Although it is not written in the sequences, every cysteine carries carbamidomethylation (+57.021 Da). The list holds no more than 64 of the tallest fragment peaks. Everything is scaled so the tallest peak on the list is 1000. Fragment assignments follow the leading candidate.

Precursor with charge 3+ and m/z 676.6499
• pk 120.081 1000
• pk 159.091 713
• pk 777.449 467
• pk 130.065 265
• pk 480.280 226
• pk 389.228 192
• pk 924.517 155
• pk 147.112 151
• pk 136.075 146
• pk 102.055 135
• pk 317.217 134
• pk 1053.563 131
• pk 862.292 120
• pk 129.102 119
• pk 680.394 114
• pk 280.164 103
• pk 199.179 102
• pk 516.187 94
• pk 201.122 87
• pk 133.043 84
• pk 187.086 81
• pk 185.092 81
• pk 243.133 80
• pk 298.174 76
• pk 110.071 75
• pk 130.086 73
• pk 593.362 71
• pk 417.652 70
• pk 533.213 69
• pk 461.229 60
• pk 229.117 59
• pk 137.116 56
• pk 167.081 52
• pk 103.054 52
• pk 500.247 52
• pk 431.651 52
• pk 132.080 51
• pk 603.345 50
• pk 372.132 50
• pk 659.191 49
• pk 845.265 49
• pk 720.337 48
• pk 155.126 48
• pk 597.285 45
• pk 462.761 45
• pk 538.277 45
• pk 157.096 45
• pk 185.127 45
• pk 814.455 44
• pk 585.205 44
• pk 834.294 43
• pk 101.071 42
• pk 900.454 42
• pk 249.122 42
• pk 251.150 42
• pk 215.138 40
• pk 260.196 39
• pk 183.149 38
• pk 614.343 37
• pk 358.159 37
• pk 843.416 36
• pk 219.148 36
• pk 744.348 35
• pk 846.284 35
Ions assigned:
m/z 120.081: imm F
m/z 159.091: imm W
m/z 777.449: y7
m/z 480.280: y4
m/z 389.228: y7 2+
m/z 924.517: y8
m/z 147.112: y1
m/z 136.075: imm Y
m/z 102.055: imm E
m/z 317.217: y3
m/z 1053.563: y9
m/z 862.292: b7
m/z 129.102: y1-H2O
m/z 680.394: y6
m/z 280.164: int(PSI-H2O)
m/z 516.187: b5
m/z 201.122: int(SI)
m/z 133.043: a1
m/z 185.092: int(PS)
m/z 243.133: int(LE)
m/z 298.174: int(PSI)
m/z 130.086: y1-NH3
m/z 593.362: y5
m/z 167.081: int(PS-H2O)
m/z 372.132: b3
m/z 659.191: b6-NH3
m/z 845.265: b7-NH3
m/z 462.761: y8 2+
m/z 157.096: int(PS-CO)
m/z 834.294: a7
m/z 215.138: int(LE-CO)
m/z 260.196: y2
Leading candidate: CPNSGCWLEFPSIYGLK
Match confidence: 99%
Mass error: -0.1 ppm | Intensity explained: 73% | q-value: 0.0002 | Order not fixed by the main ion series: C1-N3, S4-G5, C6-W7

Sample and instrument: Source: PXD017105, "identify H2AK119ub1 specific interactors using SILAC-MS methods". This one is from Homo sapiens. Sample conditions: strain: HEK293T; material: nuclear extract pull-down; extract: mononucleosome pull-down, in-gel digest; bait: H2AK119ub1 mononucleosome and unmodified H2A mononucleosome mixed. The digest was prepared with trypsin. Spectra were recorded on Q Exactive using HCD fragmentation.